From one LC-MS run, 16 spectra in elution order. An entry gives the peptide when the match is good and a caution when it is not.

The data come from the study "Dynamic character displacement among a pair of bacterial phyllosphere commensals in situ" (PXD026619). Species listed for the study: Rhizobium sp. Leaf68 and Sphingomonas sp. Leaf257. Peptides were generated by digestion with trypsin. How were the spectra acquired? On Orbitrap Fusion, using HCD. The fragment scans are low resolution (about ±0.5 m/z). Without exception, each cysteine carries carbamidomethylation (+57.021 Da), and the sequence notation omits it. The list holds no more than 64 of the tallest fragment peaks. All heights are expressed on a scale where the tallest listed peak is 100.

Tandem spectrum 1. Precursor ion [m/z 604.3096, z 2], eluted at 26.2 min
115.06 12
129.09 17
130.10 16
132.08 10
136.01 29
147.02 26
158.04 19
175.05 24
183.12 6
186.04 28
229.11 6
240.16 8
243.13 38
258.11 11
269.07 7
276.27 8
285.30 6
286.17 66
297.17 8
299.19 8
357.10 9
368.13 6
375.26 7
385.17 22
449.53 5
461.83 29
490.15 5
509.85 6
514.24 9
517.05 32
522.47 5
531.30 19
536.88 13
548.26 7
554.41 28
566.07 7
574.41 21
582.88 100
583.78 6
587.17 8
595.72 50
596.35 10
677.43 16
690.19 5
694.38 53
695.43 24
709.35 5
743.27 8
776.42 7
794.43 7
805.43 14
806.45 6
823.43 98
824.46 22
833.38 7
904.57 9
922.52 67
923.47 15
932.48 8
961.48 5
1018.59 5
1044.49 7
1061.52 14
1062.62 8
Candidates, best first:
* (+43.01)-GGQVEYRVEK (good)
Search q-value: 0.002
Assigned peaks:
  147.02 y1
  276.27 y2
  375.26 y3
  531.30 y4
  694.38 y5
  823.43 y6
  922.52 y7
  461.83 y7++
  554.41 y9++
  158.04 b2
  286.17 b3
  385.17 b4
  514.24 b5
  833.38 b7
  932.48 b8
  1061.52 b9
  129.09 y1-H2O
  269.07 b3-NH3
  368.13 b4-NH3
  1044.49 b9-NH3
  357.10 a4
  258.11 a3 or y2-H2O
  677.43 b6 or y5-NH3
  805.43 y6-H2O or a7
  595.72 precursor-H2O++
  136.01 imm Y
  695.43 y5 isotope
  824.46 y6 isotope
  923.47 y7 isotope
  1062.62 b9 isotope

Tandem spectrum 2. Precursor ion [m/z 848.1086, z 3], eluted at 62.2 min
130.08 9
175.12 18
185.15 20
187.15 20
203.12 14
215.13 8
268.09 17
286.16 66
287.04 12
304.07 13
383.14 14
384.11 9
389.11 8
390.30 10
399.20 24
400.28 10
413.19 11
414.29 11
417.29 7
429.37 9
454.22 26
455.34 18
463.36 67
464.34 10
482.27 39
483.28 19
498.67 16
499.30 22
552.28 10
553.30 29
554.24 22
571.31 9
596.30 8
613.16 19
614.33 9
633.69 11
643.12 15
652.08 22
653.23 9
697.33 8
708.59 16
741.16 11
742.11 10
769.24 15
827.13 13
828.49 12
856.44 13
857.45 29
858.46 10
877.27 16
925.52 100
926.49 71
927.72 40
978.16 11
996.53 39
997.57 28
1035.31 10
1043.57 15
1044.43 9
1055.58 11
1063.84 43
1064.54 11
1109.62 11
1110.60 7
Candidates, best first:
* TTTIGNTTTN(+0.98)GGVTLLAPSQTVTHR (tentative)
Assigned peaks:
  175.12 y1
  413.19 y3
  828.49 y7
  925.52 y8
  463.36 y8++
  996.53 y9
  1109.62 y10
  769.24 y15++
  877.27 y17++
  978.16 y19++
  1035.31 y20++
  1063.84 y21++
  203.12 b2
  304.07 b3
  417.29 b4
  596.30 y5-NH3
  286.16 b3-H2O
  399.20 b4-H2O
  571.31 b6-NH3
  708.59 b15-H2O++
  926.49 y8 isotope
  997.57 y9 isotope
  1110.60 y10 isotope

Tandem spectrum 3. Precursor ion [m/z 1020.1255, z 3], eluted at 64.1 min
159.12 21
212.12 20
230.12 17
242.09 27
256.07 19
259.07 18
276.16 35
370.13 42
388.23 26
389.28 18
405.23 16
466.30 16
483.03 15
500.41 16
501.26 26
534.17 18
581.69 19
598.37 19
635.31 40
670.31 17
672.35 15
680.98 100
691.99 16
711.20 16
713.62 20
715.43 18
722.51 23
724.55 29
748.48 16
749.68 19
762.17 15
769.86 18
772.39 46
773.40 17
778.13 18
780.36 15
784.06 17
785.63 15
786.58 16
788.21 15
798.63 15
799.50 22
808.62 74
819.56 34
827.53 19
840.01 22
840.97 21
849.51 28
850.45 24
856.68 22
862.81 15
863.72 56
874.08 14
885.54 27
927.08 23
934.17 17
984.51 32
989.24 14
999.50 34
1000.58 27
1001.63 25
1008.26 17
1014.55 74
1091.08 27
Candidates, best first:
* TGTQIDFDNVDTNPASPTYNLHTEETR and a sodium ion in place of a proton (+21.982 Da), position not fixed by the fragments (good)
Assigned peaks:
  276.16 y2
  405.23 y3
  534.17 y4
  635.31 y5
  772.39 y6
  885.54 y7
  999.50 y8
  500.41 y8++
  680.98 y11++
  724.55 y12++
  808.62 y14++
  984.51 y17++
  1091.08 y19++
  159.12 b2
  388.23 b4
  501.26 b5
  722.51 b13++
  242.09 b3-H2O
  370.13 b4-H2O
  773.40 y6 isotope
  1000.58 y8 isotope

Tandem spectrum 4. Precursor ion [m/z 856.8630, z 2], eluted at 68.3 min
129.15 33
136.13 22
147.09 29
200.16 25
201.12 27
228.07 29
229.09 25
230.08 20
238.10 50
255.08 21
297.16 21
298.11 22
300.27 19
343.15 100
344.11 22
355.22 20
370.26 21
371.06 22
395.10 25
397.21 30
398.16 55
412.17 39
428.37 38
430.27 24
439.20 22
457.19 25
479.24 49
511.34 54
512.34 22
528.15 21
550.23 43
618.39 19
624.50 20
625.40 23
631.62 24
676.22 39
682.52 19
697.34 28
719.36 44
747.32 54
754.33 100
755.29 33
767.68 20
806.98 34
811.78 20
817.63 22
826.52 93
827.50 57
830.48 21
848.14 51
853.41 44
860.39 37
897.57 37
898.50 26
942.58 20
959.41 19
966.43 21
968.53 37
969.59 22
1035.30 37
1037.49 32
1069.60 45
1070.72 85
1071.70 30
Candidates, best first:
* (+43.01)-GHCYDALVGFAGCDK (fair)
Assigned peaks:
  147.09 y1
  479.24 y4
  550.23 y5
  697.34 y6
  754.33 y7
  853.41 y8
  966.43 y9
  1037.49 y10
  806.98 y14++
  238.10 b2
  398.16 b3
  676.22 b5
  747.32 b6
  860.39 b7
  959.41 b8
  129.15 y1-H2O
  370.26 a3
  848.14 precursor-H2O++
  136.13 imm Y
  755.29 y7 isotope

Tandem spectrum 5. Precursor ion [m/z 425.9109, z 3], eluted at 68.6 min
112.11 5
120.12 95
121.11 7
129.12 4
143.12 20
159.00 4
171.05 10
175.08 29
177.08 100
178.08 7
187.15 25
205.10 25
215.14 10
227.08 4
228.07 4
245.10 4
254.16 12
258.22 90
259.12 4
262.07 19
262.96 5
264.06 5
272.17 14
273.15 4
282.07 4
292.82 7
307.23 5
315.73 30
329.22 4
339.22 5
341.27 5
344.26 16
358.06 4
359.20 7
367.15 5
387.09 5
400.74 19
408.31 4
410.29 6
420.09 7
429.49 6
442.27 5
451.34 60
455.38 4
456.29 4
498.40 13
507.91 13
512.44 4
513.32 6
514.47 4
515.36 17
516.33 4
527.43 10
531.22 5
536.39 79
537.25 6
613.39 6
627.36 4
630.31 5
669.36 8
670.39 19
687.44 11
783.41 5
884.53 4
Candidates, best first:
* GFGLTLGN(+0.98)ALRR (firm)
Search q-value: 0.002
Assigned peaks:
  175.08 y1
  515.36 y4
  258.22 y4++
  630.31 y5
  315.73 y5++
  687.44 y6
  344.26 y6++
  400.74 y7++
  451.34 y8++
  507.91 y9++
  536.39 y10++
  205.10 b2
  262.07 b3
  498.40 y4-NH3
  670.39 y6-NH3
  783.41 y7-NH3
  884.53 y8-NH3
  527.43 y10-H2O++
  187.15 b2-H2O
  177.08 a2
  120.12 imm F
  516.33 y4 isotope

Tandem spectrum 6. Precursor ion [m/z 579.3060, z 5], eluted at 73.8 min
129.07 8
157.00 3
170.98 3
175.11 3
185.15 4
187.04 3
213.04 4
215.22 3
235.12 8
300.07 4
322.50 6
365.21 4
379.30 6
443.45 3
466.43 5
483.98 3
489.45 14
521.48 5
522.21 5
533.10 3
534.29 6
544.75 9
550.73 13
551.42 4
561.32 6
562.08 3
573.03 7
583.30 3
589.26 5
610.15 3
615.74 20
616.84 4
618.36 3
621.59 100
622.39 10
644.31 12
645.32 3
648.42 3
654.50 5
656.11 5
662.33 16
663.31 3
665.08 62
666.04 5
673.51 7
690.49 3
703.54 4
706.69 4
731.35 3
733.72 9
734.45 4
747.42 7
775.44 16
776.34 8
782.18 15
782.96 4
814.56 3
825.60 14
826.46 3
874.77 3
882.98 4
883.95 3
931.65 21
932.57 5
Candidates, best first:
* RDGTMTLVGVPDSPHPSPSVGNLVFRR selected as M+1 (firm)
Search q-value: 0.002
Assigned peaks:
  175.11 y1
  690.49 y5
  733.72 y13++
  489.45 y13+++
  782.18 y14++
  825.60 y15++
  550.73 y15+++
  882.98 y16++
  621.59 y17+++
  561.32 b5
  662.33 b6
  775.44 b7
  644.31 b6-H2O
  129.07 a1
  665.08 y12++ or b13++
  931.65 y17++ or b9
  663.31 b6 isotope
  776.34 b7 isotope

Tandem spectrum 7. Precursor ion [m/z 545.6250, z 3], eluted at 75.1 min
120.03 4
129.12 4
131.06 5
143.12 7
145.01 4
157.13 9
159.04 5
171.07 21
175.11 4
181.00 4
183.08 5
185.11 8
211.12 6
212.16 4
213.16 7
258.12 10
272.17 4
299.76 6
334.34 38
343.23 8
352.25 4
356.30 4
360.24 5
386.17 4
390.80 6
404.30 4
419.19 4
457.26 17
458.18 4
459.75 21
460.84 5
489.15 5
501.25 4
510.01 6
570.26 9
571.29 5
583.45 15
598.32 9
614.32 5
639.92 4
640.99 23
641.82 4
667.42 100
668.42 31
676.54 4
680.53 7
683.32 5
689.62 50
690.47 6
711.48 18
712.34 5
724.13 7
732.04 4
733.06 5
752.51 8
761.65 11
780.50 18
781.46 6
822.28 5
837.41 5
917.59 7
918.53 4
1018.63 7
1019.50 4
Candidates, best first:
* LGSPN(+0.98)FTHLPINAPR (good)
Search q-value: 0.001
Assigned peaks:
  175.11 y1
  272.17 y2
  343.23 y3
  457.26 y4
  570.26 y5
  667.42 y6
  334.34 y6++
  780.50 y7
  390.80 y7++
  917.59 y8
  459.75 y8++
  1018.63 y9
  510.01 y9++
  583.45 y10++
  640.99 y11++
  689.62 y12++
  733.06 y13++
  761.65 y14++
  171.07 b2
  258.12 b3
  157.13 y1-H2O
  752.51 y14-H2O++
  837.41 b8-H2O
  143.12 a2
  120.03 imm F
  458.18 y4 isotope
  668.42 y6 isotope
  781.46 y7 isotope
  918.53 y8 isotope
  1019.50 y9 isotope

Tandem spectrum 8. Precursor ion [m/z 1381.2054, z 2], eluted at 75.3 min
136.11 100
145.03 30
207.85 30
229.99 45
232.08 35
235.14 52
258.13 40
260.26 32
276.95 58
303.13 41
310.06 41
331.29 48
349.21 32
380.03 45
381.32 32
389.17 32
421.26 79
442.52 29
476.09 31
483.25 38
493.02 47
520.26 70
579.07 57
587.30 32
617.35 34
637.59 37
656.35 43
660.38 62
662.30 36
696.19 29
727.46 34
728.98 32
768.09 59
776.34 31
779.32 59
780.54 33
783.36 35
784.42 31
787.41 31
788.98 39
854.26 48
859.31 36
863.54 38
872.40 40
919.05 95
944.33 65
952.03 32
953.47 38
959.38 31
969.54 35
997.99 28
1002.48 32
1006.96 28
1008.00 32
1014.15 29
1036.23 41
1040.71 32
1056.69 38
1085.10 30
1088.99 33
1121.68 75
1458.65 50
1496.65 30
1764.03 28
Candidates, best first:
* YVSGLPVASGAAGGDPGPYTAHGVYLGVK selected as M+1 (good)
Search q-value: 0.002
Assigned peaks:
  303.13 y3
  872.40 y8
  1458.65 y14
  520.26 b5
  617.35 b6
  1002.48 b11
  660.38 y6-H2O
  1014.15 y22-H2O++
  389.17 b4-H2O
  235.14 a2
  787.41 b8 or y15++

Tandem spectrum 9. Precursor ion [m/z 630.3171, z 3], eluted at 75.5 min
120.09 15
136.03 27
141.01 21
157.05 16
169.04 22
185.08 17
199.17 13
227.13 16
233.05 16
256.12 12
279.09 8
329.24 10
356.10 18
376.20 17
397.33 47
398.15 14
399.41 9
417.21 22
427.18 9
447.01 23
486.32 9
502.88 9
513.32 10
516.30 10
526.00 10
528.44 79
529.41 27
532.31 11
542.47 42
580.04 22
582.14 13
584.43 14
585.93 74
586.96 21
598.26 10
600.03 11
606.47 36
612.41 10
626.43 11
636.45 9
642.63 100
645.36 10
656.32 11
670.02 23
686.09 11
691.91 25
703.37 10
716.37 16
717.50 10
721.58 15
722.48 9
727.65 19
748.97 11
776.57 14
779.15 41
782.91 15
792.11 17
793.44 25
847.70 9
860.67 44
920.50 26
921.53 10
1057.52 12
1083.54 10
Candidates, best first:
* APYDAVLTHGFALDGQGR selected as M+1 (firm)
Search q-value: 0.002
Assigned peaks:
  417.21 y4
  532.31 y5
  645.36 y6
  716.37 y7
  920.50 y9
  1057.52 y10
  580.04 y11++
  636.45 y12++
  686.09 y13++
  721.58 y14++
  779.15 y15++
  860.67 y16++
  606.47 y17+++
  169.04 b2
  447.01 b4
  513.32 b10++
  157.05 y1-H2O
  670.02 b13-H2O++
  141.01 a2
  120.09 imm F
  136.03 imm Y
  717.50 y7 isotope
  921.53 y9 isotope

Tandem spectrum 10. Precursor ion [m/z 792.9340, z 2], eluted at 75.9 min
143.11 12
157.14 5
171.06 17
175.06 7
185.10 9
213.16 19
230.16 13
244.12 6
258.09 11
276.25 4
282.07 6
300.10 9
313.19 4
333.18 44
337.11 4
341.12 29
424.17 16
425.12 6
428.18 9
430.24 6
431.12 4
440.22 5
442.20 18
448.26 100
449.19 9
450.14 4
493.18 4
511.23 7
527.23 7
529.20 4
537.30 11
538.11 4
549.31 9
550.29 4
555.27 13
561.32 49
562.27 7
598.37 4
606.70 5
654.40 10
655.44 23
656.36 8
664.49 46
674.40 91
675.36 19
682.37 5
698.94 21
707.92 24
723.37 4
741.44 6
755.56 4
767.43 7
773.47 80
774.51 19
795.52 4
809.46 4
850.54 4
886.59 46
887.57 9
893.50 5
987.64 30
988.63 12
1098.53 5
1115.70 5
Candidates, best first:
* GLSPDQTLVLIN(+0.98)GTR (firm)
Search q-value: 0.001
Assigned peaks:
  175.06 y1
  276.25 y2
  333.18 y3
  448.26 y4
  561.32 y5
  674.40 y6
  773.47 y7
  886.59 y8
  987.64 y9
  1115.70 y10
  664.49 y12++
  707.92 y13++
  171.06 b2
  258.09 b3
  598.37 b6
  157.14 y1-H2O
  430.24 y4-H2O
  549.31 y10-H2O++
  698.94 y13-H2O++
  337.11 b4-H2O
  682.37 b7-NH3
  795.52 b8-NH3
  893.50 b9-H2O
  143.11 a2
  230.16 a3
  442.20 a5
  449.19 y4 isotope
  562.27 y5 isotope
  675.36 y6 isotope
  774.51 y7 isotope
  887.57 y8 isotope
  988.63 y9 isotope

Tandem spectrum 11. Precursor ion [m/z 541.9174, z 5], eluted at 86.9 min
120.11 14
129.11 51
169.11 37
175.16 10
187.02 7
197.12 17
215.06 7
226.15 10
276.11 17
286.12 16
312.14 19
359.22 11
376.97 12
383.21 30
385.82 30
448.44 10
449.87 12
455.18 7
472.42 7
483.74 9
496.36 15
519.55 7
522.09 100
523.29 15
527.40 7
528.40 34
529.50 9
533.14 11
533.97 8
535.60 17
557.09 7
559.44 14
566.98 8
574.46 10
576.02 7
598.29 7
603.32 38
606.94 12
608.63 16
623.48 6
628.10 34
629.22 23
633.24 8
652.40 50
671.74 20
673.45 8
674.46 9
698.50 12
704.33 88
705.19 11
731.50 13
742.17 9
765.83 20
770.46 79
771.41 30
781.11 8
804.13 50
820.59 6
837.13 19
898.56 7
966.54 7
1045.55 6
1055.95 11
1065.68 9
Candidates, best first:
* VPVDALPKADRDLVAVFKPNSIALR selected as M+1 (firm)
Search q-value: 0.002
Assigned peaks:
  175.16 y1
  359.22 y3
  472.42 y4
  559.44 y5
  673.45 y6
  770.46 y7
  385.82 y7++
  898.56 y8
  449.87 y8++
  1045.55 y9
  608.63 y11++
  1055.95 y19++
  704.33 y19+++
  765.83 y21+++
  804.13 y22+++
  837.13 y23+++
  197.12 b2
  820.59 b8
  781.11 b15++
  603.32 b17+++
  455.18 y4-NH3
  674.46 b7-H2O
  169.11 a2
  383.21 a4
  120.11 imm F
  771.41 y7 isotope

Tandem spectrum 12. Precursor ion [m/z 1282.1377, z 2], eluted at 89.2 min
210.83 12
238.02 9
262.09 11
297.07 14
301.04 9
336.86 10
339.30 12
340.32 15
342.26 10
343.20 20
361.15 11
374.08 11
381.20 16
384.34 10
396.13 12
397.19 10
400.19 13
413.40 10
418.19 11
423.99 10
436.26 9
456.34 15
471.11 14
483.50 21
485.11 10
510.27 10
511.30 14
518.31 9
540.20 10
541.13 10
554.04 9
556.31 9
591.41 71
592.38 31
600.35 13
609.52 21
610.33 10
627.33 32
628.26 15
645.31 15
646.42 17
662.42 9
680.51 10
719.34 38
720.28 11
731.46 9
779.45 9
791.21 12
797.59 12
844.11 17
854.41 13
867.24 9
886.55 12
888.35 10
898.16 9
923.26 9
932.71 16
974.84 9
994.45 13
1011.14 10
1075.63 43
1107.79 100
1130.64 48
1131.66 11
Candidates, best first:
* SGSSVGAVVACEATGVPAGWGAPLYAK selected as M+1 (good)
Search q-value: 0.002
Assigned peaks:
  381.20 y3
  591.41 y5
  662.42 y6
  719.34 y7
  1130.64 y11
  418.19 b5
  645.31 b8
  301.04 b4-H2O
  400.19 b5-H2O
  627.33 b8-H2O
  518.31 a7
  592.38 y5 isotope
  628.26 b8-H2O isotope
  720.28 y7 isotope
  1131.66 y11 isotope

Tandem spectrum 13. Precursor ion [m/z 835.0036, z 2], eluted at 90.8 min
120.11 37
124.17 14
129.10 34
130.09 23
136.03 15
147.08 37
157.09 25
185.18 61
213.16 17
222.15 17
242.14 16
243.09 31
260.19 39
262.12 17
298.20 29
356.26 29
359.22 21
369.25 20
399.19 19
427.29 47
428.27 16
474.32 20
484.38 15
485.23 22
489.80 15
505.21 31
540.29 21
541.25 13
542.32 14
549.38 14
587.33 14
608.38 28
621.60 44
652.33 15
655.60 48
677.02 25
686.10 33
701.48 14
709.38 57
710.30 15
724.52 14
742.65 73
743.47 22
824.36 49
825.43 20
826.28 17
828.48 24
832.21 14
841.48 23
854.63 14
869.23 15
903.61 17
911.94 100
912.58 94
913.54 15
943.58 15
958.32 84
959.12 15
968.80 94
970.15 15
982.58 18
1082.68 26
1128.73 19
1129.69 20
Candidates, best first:
* ALLELGQDKIIDVIK selected as M+1 (firm)
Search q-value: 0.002
Assigned peaks:
  147.08 y1
  260.19 y2
  359.22 y3
  474.32 y4
  587.33 y5
  828.48 y7
  943.58 y8
  1128.73 y10
  621.60 y11++
  686.10 y12++
  742.65 y13++
  185.18 b2
  298.20 b3
  427.29 b4
  540.29 b5
  655.60 b12++
  129.10 y1-H2O
  242.14 y2-H2O
  157.09 a2
  399.19 a4
  428.27 b4 isotope

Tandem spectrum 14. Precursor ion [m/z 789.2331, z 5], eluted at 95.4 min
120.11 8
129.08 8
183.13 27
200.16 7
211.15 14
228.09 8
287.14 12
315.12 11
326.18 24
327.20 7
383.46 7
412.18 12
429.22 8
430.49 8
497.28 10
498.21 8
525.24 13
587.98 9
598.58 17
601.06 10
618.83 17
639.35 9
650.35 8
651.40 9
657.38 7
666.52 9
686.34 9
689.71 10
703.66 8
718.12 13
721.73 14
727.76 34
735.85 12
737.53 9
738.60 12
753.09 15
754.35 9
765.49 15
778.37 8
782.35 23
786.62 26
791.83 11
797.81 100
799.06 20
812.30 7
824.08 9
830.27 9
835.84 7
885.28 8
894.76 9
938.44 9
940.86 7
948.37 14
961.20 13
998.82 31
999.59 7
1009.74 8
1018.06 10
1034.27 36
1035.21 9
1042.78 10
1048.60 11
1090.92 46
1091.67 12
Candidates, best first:
* SGGINLSGLPLDAQNNPILATQTVRPEKVNHFELGLK selected as M+1 (good)
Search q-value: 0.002
Assigned peaks:
  430.49 y4
  657.38 y11++
  998.82 y17++
  1034.27 y18++
  1090.92 y19++
  727.76 y19+++
  797.81 y21+++
  835.84 y22+++
  315.12 b4
  429.22 b5
  686.34 b8
  1009.74 b11
  938.44 b19++
  129.08 y1-H2O
  525.24 b6-NH3
  782.35 b9-NH3
  287.14 a4
  412.18 b5-NH3 or y4-H2O
  120.11 imm F

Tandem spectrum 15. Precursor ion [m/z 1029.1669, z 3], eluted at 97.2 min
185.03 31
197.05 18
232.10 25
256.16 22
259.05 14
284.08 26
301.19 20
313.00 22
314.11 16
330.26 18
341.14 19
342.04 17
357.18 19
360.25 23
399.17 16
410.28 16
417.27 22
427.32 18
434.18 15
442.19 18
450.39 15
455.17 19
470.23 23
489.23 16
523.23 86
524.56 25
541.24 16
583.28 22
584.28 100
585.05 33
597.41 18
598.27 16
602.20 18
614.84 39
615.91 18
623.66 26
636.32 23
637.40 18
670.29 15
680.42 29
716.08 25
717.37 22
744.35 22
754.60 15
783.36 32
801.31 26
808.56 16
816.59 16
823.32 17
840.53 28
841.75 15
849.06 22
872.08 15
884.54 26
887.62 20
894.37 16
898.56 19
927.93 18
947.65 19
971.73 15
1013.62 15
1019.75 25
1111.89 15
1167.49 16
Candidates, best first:
* ALAAGAGACM(+15.99)VGSLLAGTEEAPGETFLYQGR selected as M+1 (good)
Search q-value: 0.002
Assigned peaks:
  232.10 y2
  360.25 y3
  523.23 y4
  636.32 y5
  783.36 y6
  884.54 y7
  1013.62 y8
  1167.49 y10
  584.28 y10++
  185.03 b2
  256.16 b3
  455.17 b6
  583.28 b8
  680.42 b15++
  716.08 b16++
  744.35 b17++

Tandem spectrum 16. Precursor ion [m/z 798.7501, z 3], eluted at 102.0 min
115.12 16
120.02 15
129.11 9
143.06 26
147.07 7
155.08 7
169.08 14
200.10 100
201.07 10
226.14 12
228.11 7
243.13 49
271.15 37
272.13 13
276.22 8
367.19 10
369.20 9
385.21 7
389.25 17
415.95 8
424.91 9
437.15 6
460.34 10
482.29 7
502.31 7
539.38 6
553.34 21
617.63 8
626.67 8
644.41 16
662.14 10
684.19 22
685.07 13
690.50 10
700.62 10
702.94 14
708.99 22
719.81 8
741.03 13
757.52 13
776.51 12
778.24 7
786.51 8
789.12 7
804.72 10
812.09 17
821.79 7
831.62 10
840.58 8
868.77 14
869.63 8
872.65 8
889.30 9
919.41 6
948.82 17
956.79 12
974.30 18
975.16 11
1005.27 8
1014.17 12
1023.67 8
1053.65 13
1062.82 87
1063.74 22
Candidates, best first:
* AAGAPN(+0.98)GVIAHSAAGEFDIAALLEK (tentative)
Assigned peaks:
  147.07 y1
  276.22 y2
  389.25 y3
  502.31 y4
  644.41 y6
  757.52 y7
  872.65 y8
  786.51 y15++
  821.79 y16++
  956.79 y19++
  1014.17 y20++
  1062.82 y21++
  143.06 b2
  200.10 b3
  271.15 b4
  129.11 y1-H2O
  1005.27 y20-H2O++
  1053.65 y21-H2O++
  115.12 a2
  243.13 a4
  708.99 y14-H2O++ or y21+++
  120.02 imm F